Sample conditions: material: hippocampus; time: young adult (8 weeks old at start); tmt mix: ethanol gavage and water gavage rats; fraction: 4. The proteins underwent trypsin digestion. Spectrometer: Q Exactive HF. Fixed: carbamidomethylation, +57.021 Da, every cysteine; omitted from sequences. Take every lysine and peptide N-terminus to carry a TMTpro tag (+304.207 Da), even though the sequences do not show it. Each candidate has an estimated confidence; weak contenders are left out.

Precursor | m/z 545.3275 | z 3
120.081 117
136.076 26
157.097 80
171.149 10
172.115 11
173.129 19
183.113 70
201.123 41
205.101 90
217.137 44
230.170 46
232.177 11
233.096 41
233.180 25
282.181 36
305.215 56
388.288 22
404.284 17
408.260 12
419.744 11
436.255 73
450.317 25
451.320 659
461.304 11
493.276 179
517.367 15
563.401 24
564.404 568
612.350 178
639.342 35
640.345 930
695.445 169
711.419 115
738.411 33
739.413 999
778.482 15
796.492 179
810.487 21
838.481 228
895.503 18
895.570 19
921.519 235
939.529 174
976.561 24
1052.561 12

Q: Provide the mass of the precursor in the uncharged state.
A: It comes to 1632.961 Da, via (m/z − 1.00728) × 3.

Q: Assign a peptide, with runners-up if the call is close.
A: {"MGFVVTMLK": "99%"}

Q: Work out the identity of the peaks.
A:
120.08 immonium F
173.13 VT-CO internal
183.11 VT-H2O internal
201.12 VT internal
205.10 TM-CO internal
233.10 TM internal
305.22 cleaved tag
408.26 a1
436.26 b1
451.32 y1
493.28 b2
564.40 y2
612.35 a3
640.35 b3
695.45 y3
711.42 a4
739.41 b4
778.48 y4-H2O
796.49 y4
810.49 a5
838.48 b5
921.52 b6-H2O
939.53 b6
1052.56 b7-H2O

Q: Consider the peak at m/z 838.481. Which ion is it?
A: The ion b5 accounts for m/z 838.481: the first 5 residues (MGFVV), charge 1+.

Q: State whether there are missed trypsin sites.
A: Zero.

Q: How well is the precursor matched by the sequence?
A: The expected m/z is 545.3270, making the error +0.9 ppm.

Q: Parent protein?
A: Zyg-11 related, cell cycle regulator (Zer1, A0ABK0LLN4), residues 628 to 636.